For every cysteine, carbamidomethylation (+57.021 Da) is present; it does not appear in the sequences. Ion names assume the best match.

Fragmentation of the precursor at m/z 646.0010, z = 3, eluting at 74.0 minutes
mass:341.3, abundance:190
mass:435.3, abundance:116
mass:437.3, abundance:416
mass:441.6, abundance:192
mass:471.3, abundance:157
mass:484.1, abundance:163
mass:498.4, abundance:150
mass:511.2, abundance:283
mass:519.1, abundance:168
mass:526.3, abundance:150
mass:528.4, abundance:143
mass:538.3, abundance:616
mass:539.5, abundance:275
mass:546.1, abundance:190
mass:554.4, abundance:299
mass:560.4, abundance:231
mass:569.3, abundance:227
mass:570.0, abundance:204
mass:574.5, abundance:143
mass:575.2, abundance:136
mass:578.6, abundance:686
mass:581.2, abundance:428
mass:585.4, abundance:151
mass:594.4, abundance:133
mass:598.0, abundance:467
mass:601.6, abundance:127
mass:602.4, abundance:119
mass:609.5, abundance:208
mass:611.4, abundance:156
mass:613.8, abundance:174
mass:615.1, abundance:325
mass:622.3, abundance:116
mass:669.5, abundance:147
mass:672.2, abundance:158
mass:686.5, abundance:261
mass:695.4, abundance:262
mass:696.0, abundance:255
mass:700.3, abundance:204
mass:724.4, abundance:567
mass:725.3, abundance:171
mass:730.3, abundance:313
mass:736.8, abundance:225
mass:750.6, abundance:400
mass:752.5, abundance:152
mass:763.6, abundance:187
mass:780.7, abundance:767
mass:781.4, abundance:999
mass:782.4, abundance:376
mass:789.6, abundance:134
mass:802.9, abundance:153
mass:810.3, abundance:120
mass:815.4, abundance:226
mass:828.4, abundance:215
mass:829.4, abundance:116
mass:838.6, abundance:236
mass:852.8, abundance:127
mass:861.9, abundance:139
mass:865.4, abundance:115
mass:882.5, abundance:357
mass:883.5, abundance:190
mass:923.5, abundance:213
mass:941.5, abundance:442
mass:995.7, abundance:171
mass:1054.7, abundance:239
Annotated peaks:
437.3  y3 +FDR
538.3  y4 +T
724.4  y5 +W
781.4  y6 +G
882.5  y7 +T
995.7  y8 +L
611.4  y10^2+ +LL
789.6  y14^2+
828.4  b9
941.5  b10 +L
471.3  b10^2+
1054.7  b11 +L
578.6  b12^2+ +T
750.6  b15^2+ +GWT
865.4  y7-NH3
923.5  b10-H2O
598.0  b13-H2O^2+
539.5  y4 M+1
725.3  y5 M+1
782.4  y6 M+1
829.4  b9 M+1
883.5  y7 M+1
Putative peptide: EGATGLEGLLLTGWTFDR
ID confidence: very high
Modifications: none; Elemental formula: C87H134N22O28; Calculated monoisotopic mass: 1934.9738 Da; Intensity explained: 46%; Backbone bonds with an ion: 9 of 17

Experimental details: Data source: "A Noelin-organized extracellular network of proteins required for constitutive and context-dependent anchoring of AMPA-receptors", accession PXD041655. Species listed for the study: Mus musculus and Rattus norvegicus. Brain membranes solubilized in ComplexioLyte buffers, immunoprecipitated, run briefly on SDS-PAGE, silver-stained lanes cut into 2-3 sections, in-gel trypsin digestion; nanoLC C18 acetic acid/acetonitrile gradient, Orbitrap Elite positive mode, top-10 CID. Experimental condition: method: Orbitrap Elite, nanoLC-MS/MS, CID top-10, positive; genotype: Noelin-1 knockout; treatment: affinity purification with anti-Noelin-1 antibody (commercial). Enzyme used for proteolysis: trypsin. Fragmented using CID. Fragment m/z values are accurate only to about 0.5.